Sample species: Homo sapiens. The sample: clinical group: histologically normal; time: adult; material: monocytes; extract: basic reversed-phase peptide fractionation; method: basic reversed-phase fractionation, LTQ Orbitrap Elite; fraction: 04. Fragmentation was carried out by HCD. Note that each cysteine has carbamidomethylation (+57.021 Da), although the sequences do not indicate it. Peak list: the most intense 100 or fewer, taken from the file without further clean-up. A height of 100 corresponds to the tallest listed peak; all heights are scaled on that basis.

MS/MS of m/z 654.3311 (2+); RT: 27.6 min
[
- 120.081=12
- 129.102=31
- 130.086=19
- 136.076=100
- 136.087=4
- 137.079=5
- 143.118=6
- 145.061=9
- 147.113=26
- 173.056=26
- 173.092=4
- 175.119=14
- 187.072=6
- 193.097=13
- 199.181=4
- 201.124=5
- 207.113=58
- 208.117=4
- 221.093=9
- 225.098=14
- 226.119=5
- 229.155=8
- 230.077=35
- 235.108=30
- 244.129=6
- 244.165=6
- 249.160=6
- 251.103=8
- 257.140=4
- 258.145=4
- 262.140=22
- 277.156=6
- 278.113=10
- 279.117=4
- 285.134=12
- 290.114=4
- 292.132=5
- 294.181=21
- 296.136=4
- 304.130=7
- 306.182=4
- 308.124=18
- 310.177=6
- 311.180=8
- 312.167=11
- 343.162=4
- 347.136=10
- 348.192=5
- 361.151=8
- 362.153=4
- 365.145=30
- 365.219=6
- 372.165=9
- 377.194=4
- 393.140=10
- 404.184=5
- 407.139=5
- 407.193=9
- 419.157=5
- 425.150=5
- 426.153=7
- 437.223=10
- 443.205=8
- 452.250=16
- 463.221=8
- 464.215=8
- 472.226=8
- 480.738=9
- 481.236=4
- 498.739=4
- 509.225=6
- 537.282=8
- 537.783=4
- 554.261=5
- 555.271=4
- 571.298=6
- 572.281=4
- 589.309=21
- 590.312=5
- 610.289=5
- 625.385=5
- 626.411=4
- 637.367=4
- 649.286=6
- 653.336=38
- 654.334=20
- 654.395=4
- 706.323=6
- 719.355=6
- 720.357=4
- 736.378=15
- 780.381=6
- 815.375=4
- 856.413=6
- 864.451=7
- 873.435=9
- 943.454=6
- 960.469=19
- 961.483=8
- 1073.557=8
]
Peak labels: 120.081 = immonium F, 129.102 = y1-H2O+, 130.086 = y1-NH3+, 136.076 = immonium Y, 137.079 = immonium Y isotope, 147.113 = y1+, 201.124 = LS internal, 207.113 = a2+, 208.117 = a2+ isotope, 225.098 = SH internal, 235.108 = b2+, 257.140 = HF-CO internal, 277.156 = y2-NH3+, 285.134 = HF internal, 294.181 = y2+, 296.136 = HSA internal, 348.192 = b3+, 365.219 = y3+, 372.165 = SHF internal, 437.223 = y7++, 443.205 = FHSA internal, 452.250 = y4+, 463.221 = b8-H2O++, 472.226 = b8++, 480.738 = y8++, 481.236 = y8++ isotope, 498.739 = b9-H2O++, 509.225 = SHFH internal, 537.282 = y9++, 537.783 = y9++ isotope, 571.298 = y5-H2O+, 572.281 = b5+, 589.309 = y5+, 590.312 = y5+ isotope, 654.334 = p++, 719.355 = b6+, 720.357 = b6+ isotope, 736.378 = y6+, 856.413 = b7+, 873.435 = y7+, 960.469 = y8+, 1073.557 = y9+
Sequence: AYLSHFHSAFK
Est. probability: 0.99
Not ruled out: -
Modified residues: none
Formula: C63H86N16O15
Calculated monoisotopic mass: 1306.6459 Da
Precursor error: +1.4 ppm
Bond coverage: 9 of 10
Organism: Homo sapiens
Observed mass: 1306.648 Da
Residues the ladder does not order: A1-Y2